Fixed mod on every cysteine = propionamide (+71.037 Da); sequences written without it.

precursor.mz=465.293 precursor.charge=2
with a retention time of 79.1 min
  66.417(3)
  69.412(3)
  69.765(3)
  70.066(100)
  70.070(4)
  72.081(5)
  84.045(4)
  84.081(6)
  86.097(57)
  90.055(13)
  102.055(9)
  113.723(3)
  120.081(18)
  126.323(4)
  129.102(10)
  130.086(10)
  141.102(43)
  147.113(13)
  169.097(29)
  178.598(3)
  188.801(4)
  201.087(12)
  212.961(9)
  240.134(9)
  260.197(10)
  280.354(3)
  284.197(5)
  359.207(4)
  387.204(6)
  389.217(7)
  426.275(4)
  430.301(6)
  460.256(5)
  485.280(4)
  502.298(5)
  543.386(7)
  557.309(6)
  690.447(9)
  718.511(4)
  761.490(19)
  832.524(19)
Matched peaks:
- 72.081: imm(V)
- 84.045: a1
- 84.081: imm(K-NH3)
- 86.097: imm(L/I)
- 120.081: imm(F)
- 129.102: y1-H2O
- 130.086: y1-NH3
- 147.113: y1
- 240.134: b2
- 260.197: y2
- 284.197: VAL internal
- 359.207: a3
- 387.204: b3
- 543.386: y5
- 557.309: b5
Rank 1: (pyro)-QKFVALLK
Confidence: 99%
Alternative assignments: none found
Formula: C46H76N10O10 | Monoisotopic mass: 928.5746 Da | Intensity explained: 34% | From protein: Phosphofurin acidic cluster sorting protein 1 (PACS1, A0AAA9TF84) | Location: 331-338 | Organism: Bos taurus | Precursor neutral mass: 928.571 Da | Residues whose order the peaks leave open: Q1-K2, V4-A5

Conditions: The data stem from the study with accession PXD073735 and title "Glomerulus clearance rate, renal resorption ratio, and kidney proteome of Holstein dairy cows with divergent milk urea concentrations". Sample origin: Bos taurus. Enzymatic digestion was performed using trypsin. MS/MS acquired on Q Exactive HF.